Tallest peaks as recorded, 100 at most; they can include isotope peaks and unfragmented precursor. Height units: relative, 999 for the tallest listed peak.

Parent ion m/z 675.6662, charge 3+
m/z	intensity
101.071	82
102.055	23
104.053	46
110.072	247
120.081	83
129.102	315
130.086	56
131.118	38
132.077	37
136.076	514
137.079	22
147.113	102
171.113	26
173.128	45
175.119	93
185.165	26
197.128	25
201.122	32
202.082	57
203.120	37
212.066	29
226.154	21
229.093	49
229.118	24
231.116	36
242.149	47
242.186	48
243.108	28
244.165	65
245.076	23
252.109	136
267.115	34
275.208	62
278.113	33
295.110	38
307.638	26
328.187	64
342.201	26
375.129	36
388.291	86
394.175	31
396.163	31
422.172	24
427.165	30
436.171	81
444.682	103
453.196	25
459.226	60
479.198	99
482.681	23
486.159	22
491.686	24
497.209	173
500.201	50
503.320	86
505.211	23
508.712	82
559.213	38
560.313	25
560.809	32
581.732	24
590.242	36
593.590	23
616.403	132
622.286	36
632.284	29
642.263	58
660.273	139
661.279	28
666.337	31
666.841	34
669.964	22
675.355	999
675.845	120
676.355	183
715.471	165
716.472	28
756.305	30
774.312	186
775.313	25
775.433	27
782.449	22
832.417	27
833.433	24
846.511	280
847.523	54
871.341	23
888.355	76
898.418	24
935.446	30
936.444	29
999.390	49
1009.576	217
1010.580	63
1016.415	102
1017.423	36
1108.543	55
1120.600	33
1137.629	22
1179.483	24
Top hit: HNSGTYNNQYMVLDLKK [99%]
Mods: none; Theoretical neutral mass: 2023.9786 Da; Bonds covered: 14 of 16; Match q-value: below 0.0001; From protein: Phospholipase B-like 1 (Plbd1, Q8VCI0); Protein positions: 347-363; Organism: Mus musculus; Precursor neutral mass: 2023.977 Da; Order not shown by the fragments: H1-N2, S3-G4
Peak annotations: 101.07 (imm(Q)), 104.05 (imm(M)), 110.07 (imm(H)), 129.10 (y1-H2O), 130.09 (y1-NH3), 136.08 (imm(Y)), 137.08 (imm(Y) iso1), 147.11 (y1), 201.12 (int(LD-CO)), 202.08 (int(NS)), 203.12 (int(MV-CO)), 229.09 (int(NN)), 229.12 (int(LD)), 231.12 (int(MV)), 242.19 (int(LK)), 243.11 (int(NQ)), 252.11 (b2), 267.12 (int(YM-CO)), 275.21 (y2), 278.11 (int(YN)), 295.11 (int(YM)), 328.19 (int(VLD)), 342.20 (int(LDL)), 388.29 (y3), 396.16 (b4), 436.17 (b8-NH3(2+)), 444.68 (b8(2+)), 459.23 (int(MVLD)), 479.20 (b5-H2O), 497.21 (b5), 500.20 (b9-NH3(2+)), 503.32 (y4), 508.71 (b9(2+)), 560.31 (y9-H2O(2+)), 560.81 (y9-NH3(2+)), 581.73 (b10-NH3(2+)), 590.24 (b10(2+)), 616.40 (y5), 642.26 (b6-H2O), 660.27 (b6), 661.28 (b6 iso1), 715.47 (y6), 716.47 (y6 iso1), 756.31 (b7-H2O), 774.31 (b7), 775.31 (b7 iso1), 846.51 (y7), 871.34 (b8-NH3), 888.36 (b8), 999.39 (b9-NH3), 1009.58 (y8), 1010.58 (y8 iso1), 1016.42 (b9), 1017.42 (b9 iso1), 1120.60 (y9-NH3), 1137.63 (y9), 1179.48 (b10)

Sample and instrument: Organism: Mus musculus. Conditions of this sample: genotype: wild type; material: spleen; extract: integral membrane fraction (carbonate-extracted); time: adult. Digestion protease: trypsin.